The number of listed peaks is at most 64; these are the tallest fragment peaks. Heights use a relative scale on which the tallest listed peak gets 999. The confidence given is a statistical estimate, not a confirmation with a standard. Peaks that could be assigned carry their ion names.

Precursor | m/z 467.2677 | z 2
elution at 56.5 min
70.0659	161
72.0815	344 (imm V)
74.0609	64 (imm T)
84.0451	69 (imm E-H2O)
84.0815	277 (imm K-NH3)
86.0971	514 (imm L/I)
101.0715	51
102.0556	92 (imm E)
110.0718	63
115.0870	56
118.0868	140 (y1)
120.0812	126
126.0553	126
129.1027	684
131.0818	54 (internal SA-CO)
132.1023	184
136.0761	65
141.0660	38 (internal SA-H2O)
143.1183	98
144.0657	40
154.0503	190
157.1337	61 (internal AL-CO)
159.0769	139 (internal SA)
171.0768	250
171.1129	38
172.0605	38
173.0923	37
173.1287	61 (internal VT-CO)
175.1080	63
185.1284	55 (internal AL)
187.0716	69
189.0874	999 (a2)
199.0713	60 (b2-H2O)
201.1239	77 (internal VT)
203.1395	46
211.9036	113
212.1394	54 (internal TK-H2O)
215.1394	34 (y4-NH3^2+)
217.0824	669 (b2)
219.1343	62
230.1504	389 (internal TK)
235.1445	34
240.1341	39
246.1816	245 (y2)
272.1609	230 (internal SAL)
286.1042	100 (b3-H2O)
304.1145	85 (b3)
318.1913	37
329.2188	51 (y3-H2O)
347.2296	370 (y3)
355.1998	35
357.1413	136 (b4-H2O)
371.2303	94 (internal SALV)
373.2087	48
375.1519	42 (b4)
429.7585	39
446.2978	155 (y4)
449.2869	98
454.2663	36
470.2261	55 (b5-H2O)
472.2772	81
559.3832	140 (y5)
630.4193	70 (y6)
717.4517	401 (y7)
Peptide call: SESALVTKV
How sure: confident
Elemental formula: C40H72N10O15
Mass error: +3.2 ppm
Share of listed intensity explained: 68%
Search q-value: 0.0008
Protein match: Cationic amino acid transporter 3 (SLC7A3, Q8WY07)
Residues: 184-192
Precursor neutral mass: 932.521 Da

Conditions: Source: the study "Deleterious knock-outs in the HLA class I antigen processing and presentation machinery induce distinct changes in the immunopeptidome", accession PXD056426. The origin of the sample is Homo sapiens. Recorded for this sample: strain: HAP1; material: cultured cells; extract: HLA class I immunopeptides (W6/32 immunoprecipitation). The peptides were analyzed without enzymatic digestion. Recorded with HCD fragmentation (instrument: Q Exactive HF).